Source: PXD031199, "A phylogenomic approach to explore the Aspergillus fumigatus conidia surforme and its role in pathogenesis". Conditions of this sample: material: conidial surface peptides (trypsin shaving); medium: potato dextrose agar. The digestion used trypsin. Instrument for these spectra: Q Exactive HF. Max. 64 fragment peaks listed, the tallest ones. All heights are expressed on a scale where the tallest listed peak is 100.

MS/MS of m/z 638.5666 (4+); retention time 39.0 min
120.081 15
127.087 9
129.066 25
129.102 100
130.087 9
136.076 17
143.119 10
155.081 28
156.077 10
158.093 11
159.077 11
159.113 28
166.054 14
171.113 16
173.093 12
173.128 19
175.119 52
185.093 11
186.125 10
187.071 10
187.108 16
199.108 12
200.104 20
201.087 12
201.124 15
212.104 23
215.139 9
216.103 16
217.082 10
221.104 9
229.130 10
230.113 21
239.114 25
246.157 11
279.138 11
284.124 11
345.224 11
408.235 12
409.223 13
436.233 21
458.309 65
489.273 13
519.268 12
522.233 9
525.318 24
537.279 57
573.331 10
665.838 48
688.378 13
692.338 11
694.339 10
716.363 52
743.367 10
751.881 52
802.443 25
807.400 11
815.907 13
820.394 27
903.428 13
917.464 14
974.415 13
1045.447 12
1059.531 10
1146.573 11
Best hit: GAAVHTPGETQATGAERDGTADLVAR - very strong, 99%
PTMs: none
Chemical formula: C104H171N35O40
Precursor error: -1.9 ppm
Matched intensity: 64%
Cleavages seen: 16 of 25
Neutral mass: 2550.237 Da
Order not shown by the fragments: G1-A2, V4-H5, P7-E9, G14-R17, G19-A21
What each peak is:
* 175.119 = y_1
* 246.157 = y_2
* 345.224 = y_3
* 458.309 = y_4
* 573.331 = y_5
* 802.443 = y_8
* 917.464 = y_9
* 665.838 = y_13^2+
* 716.363 = y_14^2+
* 751.881 = y_15^2+
* 815.907 = y_16^2+
* 129.066 = b_2
* 200.104 = b_3
* 436.233 = b_5
* 537.279 = b_6
* 820.394 = b_9
* 158.093 = y_1-NH3
* 229.130 = y_2-NH3
* 743.367 = y_15-NH3^2+
* 807.400 = y_16-NH3^2+
* 519.268 = b_6-H2O
* 903.428 = b_10-H2O
* 408.235 = a_5
* 127.087 = int PG-CO
* 143.119 = int AV-CO
* 155.081 = int PG
* 159.077 = int TG
* 171.113 = int AV
* 173.093 = int AT
* 187.071 = int GE
* 199.108 = int TP
* 201.087 = int AE
* 212.104 = int TQ-H2O
* 221.104 = int HT-H2O
* 230.113 = int TQ
* 239.114 = int HT
* 284.124 = int PGE